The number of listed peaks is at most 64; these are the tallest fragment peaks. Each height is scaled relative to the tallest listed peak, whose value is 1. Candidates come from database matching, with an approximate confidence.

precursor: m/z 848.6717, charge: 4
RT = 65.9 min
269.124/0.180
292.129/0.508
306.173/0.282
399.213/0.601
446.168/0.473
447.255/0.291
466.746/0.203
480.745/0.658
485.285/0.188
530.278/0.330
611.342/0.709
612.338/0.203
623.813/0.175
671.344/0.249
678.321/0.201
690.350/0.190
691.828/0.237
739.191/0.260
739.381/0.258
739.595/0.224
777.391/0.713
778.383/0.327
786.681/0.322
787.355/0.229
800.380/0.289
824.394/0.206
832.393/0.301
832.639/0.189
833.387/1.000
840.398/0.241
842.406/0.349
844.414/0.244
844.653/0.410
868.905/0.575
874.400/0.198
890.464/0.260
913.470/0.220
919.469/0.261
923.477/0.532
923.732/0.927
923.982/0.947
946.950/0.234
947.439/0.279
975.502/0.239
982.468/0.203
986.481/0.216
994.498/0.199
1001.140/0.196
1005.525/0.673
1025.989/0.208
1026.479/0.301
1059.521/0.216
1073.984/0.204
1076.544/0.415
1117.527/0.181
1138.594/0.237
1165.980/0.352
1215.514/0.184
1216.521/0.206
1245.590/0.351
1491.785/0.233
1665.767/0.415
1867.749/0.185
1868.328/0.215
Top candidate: ERPTYPELMQHPFFTLHESKGTDVASFVK
Match probability: 0.90
Elemental formula: C155H231N39O45S; Monoisotopic mass: 3390.6707 Da; Mass error: -3.8 ppm; Share of listed intensity explained: 14%; Backbone bonds with an ion: 7 of 28; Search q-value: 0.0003; From protein: Dual specificity mitogen-activated protein kinase kinase 6 (MAP2K6, P52564); Position in protein: 301-329; Neutral mass: 3390.658 Da
Explained peaks: y(9) 923.477, y(11) 1138.594, y(18)^2 1005.525, b(8) 986.481, b(9) 1117.527, b(10) 1245.590, b(11)^2 691.828, b(16)^2 994.498, b(2)-NH3 269.124, precursor-NH3^4 844.414
Probably co-isolated: SLYQSAGVAPESFEYIEAHGTGTK (3+), giving y(7) 671.344, y(8) 800.380, y(9) 913.470, y(15) 1665.767

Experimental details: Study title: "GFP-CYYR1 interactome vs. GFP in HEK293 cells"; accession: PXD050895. Taxonomy: Homo sapiens. The study asks which proteins interact with the previously uncharacterised protein CYYR1. HEK293 cells were transfected with GFP-CYYR1 or GFP alone, and lysates were purified on GFP-Trap resin and compared by label-free quantitative proteomics, with five biological replicates per condition. Sample details: strain: HEK293; material: cell lysate; extract: GFP-Trap affinity pull-down. Proteins were proteolysed with trypsin. Instrument: Q Exactive HF-X, HCD.